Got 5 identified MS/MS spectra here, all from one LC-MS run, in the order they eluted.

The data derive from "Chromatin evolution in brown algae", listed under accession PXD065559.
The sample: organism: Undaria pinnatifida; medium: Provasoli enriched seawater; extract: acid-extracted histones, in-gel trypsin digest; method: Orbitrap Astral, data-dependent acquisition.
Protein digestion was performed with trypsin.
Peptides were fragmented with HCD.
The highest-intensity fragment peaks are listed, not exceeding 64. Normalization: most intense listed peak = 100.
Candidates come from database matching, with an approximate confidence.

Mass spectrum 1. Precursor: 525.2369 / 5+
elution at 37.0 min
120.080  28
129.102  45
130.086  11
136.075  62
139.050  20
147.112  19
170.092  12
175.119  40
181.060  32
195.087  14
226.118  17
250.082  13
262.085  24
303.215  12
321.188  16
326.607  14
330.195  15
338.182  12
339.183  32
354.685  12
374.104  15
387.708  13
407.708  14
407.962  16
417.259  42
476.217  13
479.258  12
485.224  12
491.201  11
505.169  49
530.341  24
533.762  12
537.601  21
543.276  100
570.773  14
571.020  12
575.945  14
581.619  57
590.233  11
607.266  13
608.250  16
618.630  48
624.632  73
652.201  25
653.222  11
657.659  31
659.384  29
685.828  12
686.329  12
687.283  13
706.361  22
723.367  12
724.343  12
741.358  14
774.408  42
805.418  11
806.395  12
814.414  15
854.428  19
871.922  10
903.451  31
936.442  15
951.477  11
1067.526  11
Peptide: NM(+15.99)QDM(+15.99)VEDYRNKYEDEINKR
Posterior probability: 99%
Elemental formula: C107H168N32O41S2
Precursor error: -0.2 ppm
Bond coverage: 14 of 19
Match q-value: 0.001
Precursor neutral mass: 2621.148 Da
Ion assignments:
y(1)	175.119
y(2)	303.215
y(3)	417.259
y(4)	530.341
y(5)	659.384
y(5)^2	330.195
y(6)	774.408
y(6)^2	387.708
y(7)	903.451
y(8)^2	533.762
y(12)^2	814.414
y(12)^3	543.276
y(13)^2	871.922
y(13)^3	581.619
y(14)^2	936.442
y(14)^3	624.632
y(15)^3	657.659
b(2)	262.085
b(4)	505.169
b(5)	652.201
y(5)-H2O^2	321.188
imm. Y	136.075

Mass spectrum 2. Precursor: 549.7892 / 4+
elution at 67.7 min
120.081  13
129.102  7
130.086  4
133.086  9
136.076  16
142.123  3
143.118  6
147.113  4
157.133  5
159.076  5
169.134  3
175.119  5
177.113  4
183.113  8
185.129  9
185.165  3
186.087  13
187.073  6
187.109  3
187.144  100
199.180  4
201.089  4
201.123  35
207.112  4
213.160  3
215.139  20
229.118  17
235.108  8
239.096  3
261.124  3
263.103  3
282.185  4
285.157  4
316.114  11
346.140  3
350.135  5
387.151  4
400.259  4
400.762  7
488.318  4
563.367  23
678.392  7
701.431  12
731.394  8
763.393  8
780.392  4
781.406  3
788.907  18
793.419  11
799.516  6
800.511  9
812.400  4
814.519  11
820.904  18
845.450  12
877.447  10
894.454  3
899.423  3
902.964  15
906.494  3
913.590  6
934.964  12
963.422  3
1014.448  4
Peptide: TLLDIDNTRM(+15.99)TLDDFRIK
Posterior probability: 99%
Elemental formula: C94H158N26O32S
Precursor error: +0.9 ppm
Bond coverage: 10 of 17
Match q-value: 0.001
Precursor neutral mass: 2195.128 Da
Ion assignments:
y(1)	147.113
y(4)	563.367
y(4)^2	282.185
y(5)	678.392
y(6)	793.419
y(7)	906.494
y(12)^2	763.393
y(13)^2	820.904
y(14)^2	877.447
y(15)^2	934.964
b(2)	215.139
y(1)-H2O	129.102
y(1)-NH3	130.086
y(12)-CH4SO^2	731.394
y(13)-CH4SO^2	788.907
y(13)-NH3^2	812.400
y(14)-CH4SO^2	845.450
y(15)-CH4SO^2	902.964
a(2)	187.144
internal LD-CO	201.123
internal LD	229.118
internal DF-CO	235.108
internal DF	263.103
imm. F	120.081

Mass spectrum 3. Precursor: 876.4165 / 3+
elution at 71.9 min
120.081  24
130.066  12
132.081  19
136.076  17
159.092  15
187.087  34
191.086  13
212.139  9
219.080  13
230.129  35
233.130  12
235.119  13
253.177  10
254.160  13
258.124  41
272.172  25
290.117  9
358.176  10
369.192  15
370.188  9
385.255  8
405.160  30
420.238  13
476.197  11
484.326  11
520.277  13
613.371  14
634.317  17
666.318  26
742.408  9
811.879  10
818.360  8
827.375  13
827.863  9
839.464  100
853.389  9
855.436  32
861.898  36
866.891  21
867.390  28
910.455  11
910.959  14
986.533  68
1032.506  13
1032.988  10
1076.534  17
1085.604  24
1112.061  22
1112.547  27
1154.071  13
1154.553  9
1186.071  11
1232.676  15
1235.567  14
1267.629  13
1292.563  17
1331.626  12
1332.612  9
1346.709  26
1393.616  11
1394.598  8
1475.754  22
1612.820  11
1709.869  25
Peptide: AWM(+15.99)AAQDQPHENFVFPEEVLPR
Posterior probability: 99%
Elemental formula: C119H171N31O35S
Precursor error: +0.1 ppm
Bond coverage: 16 of 21
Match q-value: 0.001
Precursor neutral mass: 2626.228 Da
Ion assignments:
y(2)	272.172
y(3)	385.255
y(4)	484.326
y(5)	613.371
y(6)	742.408
y(7)	839.464
y(7)^2	420.238
y(8)	986.533
y(9)	1085.604
y(10)	1232.676
y(11)	1346.709
y(12)	1475.754
y(13)	1612.820
y(14)	1709.869
y(14)^2	855.436
y(18)^2	1076.534
y(19)^2	1112.061
b(2)	258.124
b(3)	405.160
b(4)	476.197
y(2)-H2O	254.160
y(15)-H2O^2	910.455
y(15)-NH3^2	910.959
y(17)-NH3^2	1032.506
a(2)	230.129
internal M(+15.99)A-CO	191.086
internal M(+15.99)A	219.080
internal PH	235.119
internal M(+15.99)AA	290.117
imm. F	120.081
imm. W	159.092

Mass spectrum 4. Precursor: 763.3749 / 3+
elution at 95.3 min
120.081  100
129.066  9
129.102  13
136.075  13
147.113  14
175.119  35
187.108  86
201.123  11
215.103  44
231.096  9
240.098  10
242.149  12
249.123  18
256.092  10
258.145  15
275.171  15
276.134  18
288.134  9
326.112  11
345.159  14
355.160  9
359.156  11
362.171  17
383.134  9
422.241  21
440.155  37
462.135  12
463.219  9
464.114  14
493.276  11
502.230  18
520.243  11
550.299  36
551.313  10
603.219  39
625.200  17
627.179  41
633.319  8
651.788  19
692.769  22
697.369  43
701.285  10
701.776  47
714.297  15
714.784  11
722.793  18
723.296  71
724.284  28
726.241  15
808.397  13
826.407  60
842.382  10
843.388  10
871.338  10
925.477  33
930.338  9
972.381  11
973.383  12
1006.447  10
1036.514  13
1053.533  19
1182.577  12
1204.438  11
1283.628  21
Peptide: DVFTGIGSEVTEQVEFGAFQK
Posterior probability: 99%
Elemental formula: C103H154N24O35
Precursor error: +0.9 ppm
Bond coverage: 16 of 20
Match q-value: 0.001
Precursor neutral mass: 2287.103 Da
Ion assignments:
y(1)	147.113
y(2)	275.171
y(3)	422.241
y(4)	493.276
y(5)	550.299
y(6)	697.369
y(7)	826.407
y(8)	925.477
y(9)	1053.533
y(10)	1182.577
y(11)	1283.628
b(2)	215.103
b(3)	362.171
b(4)	463.219
b(5)	520.243
b(6)	633.319
y(1)-H2O	129.102
y(2)-NH3	258.145
y(7)-H2O	808.397
y(9)-NH3	1036.514
b(5)-H2O	502.230
a(2)	187.108
internal GA	129.066
internal VT	201.123
internal TE	231.096
internal FT	249.123
internal FQ	276.134
internal TEQ	359.156
imm. F	120.081

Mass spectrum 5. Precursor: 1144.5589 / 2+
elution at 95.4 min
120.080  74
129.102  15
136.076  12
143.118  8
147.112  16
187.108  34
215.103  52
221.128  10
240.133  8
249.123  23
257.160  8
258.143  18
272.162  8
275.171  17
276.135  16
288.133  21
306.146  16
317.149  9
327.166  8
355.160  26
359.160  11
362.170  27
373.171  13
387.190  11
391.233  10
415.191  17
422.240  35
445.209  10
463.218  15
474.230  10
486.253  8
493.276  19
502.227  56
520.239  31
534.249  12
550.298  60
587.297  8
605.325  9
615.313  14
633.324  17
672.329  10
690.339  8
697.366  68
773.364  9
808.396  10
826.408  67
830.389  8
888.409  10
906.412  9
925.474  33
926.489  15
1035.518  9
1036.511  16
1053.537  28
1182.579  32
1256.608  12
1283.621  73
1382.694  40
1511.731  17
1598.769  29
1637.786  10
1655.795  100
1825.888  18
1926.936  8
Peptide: DVFTGIGSEVTEQVEFGAFQK
Posterior probability: 99%
Elemental formula: C103H154N24O35
Precursor error: +1.1 ppm
Bond coverage: 19 of 20
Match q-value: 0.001
Precursor neutral mass: 2287.103 Da
Ion assignments:
y(1)	147.112
y(2)	275.171
y(3)	422.240
y(4)	493.276
y(5)	550.298
y(6)	697.366
y(7)	826.408
y(8)	925.474
y(9)	1053.537
y(10)	1182.579
y(11)	1283.621
y(12)	1382.694
y(13)	1511.731
y(14)	1598.769
y(15)	1655.795
y(17)	1825.888
y(18)	1926.936
b(2)	215.103
b(3)	362.170
b(4)	463.218
b(5)	520.239
b(6)	633.324
b(7)	690.339
b(9)	906.412
y(1)-H2O	129.102
y(2)-H2O	257.160
y(2)-NH3	258.143
y(7)-H2O	808.396
y(9)-H2O	1035.518
y(9)-NH3	1036.511
y(15)-H2O	1637.786
b(4)-H2O	445.209
b(5)-H2O	502.227
b(6)-H2O	615.313
b(7)-H2O	672.329
b(9)-H2O	888.409
a(2)	187.108
a(6)	605.325
internal FT-CO	221.128
internal FT	249.123
internal TGI	272.162
internal FQ	276.135
internal FTG-H2O	288.133
internal FTG	306.146
internal GSEV	373.171
internal IGSE	387.190
imm. F	120.080